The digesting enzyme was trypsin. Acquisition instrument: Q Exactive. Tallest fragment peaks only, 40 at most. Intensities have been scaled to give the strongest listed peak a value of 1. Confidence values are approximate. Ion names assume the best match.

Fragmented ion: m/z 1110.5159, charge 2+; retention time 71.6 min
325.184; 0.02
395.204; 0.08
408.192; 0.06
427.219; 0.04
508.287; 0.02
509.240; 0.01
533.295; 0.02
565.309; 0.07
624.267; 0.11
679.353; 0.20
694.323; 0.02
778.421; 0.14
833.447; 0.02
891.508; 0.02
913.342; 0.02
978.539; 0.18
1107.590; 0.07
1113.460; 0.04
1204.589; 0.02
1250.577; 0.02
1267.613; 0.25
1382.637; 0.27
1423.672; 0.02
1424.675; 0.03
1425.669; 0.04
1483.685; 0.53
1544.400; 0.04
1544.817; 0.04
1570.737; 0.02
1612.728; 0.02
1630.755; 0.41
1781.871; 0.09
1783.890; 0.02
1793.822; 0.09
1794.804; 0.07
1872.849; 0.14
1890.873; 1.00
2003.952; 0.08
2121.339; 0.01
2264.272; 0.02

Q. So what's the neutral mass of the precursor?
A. 2219.017 Da, the result of (m/z minus 1.00728) times 2.

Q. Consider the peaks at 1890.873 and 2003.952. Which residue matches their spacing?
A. The gap amounts to 113.079; the matching residue is leucine or isoleucine (L/I) at residue mass 113.084.

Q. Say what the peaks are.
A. y3 +GYR = 395.204, y4 +L = 508.287, y5 +G = 565.309, y6 +N = 679.353, y7 +V = 778.421, y8 +L = 891.508, y9 +S = 978.539, y10 +E = 1107.590, y11 +C[+57.0215] = 1267.613, y12 +D = 1382.637, y13 +T = 1483.685, y14 +F = 1630.755, y15 +Y = 1793.822, y16 +P = 1890.873, y17 +I = 2003.952, b4 = 427.219, b9 = 1113.460, y11-NH3 = 1250.577, y16-H2O = 1872.849, int(PYF) = 408.192, int(PYFT) = 509.240, int(PYFTD) = 624.267

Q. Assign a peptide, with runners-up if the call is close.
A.
  TDIPYFTDC[+57.0215]ESLVNGLGYR (firm, 99%)

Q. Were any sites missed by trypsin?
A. Zero.

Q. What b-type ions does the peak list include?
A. b4 and b9.

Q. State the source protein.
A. Ribosome maturation factor RimP (rimP, A0A0B7GYX6, Treponema phagedenis), residues 7 to 25.

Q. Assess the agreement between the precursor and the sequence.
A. From the calculated m/z, 1110.5175, an error of -1.5 ppm follows.